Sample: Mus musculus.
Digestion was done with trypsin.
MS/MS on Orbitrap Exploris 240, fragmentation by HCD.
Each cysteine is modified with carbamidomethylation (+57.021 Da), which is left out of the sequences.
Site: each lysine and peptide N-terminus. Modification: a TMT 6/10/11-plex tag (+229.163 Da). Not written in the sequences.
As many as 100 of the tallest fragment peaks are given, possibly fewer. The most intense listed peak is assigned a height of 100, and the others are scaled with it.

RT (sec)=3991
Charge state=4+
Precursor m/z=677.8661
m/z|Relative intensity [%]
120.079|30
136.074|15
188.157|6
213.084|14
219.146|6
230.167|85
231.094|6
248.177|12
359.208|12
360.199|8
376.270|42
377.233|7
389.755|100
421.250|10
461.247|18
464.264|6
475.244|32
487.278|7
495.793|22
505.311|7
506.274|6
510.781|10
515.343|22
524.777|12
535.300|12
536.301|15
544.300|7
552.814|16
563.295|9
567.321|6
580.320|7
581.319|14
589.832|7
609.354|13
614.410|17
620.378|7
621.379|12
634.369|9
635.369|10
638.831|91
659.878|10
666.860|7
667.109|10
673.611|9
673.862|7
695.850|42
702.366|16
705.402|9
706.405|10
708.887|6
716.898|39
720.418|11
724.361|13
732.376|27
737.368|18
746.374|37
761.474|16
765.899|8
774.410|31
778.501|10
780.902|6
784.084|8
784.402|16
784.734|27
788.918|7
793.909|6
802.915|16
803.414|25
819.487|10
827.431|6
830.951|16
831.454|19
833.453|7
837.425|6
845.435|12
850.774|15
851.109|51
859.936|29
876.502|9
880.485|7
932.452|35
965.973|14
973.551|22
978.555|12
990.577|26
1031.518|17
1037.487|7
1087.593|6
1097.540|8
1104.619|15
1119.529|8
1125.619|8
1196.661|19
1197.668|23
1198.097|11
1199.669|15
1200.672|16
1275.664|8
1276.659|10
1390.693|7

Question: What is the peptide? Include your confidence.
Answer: EFGRTEVIDNTLNPDFVRK
Probability: 0.99

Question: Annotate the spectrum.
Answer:
Imm-F 120.079
int PD 213.084
intact tag 230.167
int TE 231.094
b1 359.208
b4^2 360.199
y1 376.270
y4^2 389.755
b6^2 475.244
y6-NH3^2 487.278
y6^2 495.793
b2 506.274
y2-NH3 515.343
b7^2 524.777
a3 535.300
y7-NH3^2 544.300
y7^2 552.814
b3 563.295
b8^2 581.319
y8^2 609.354
y3-NH3 614.410
b9^2 638.831
y9^2 659.878
prec-NH3^4 673.611
prec-NH3^4 isotope 673.862
b10^2 695.850
b4-NH3 702.366
y10^2 716.898
b11-H2O^2 737.368
b11^2 746.374
y4-NH3 761.474
y11-NH3^2 765.899
y11^2 774.410
y4 778.501
y18^3 784.084
b12-H2O^2 793.909
b12^2 802.915
b5-NH3 803.414
y12^2 830.951
y12^2 isotope 831.454
b13^2 859.936
y5-NH3 876.502
y13^2 880.485
b6-NH3 932.452
b15^2 965.973
y6-NH3 973.551
y6 990.577
b7-NH3 1031.518
y7-NH3 1087.593
y7 1104.619
y8-NH3 1200.672
b9 1276.659
b10 1390.693

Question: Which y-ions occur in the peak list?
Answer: y1, y4, y6, y7, y8, y9, y10, y11, y12, y13 and y18.

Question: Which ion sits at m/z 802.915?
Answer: m/z: 802.915 | Ion: b12^2 | Description: the first 12 residues (EFGRTEVIDNTL), charge 2+

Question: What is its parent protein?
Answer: Copine-5 (Cpne5, Q8JZW4), residues 61 to 79 (shared; other genes: 2).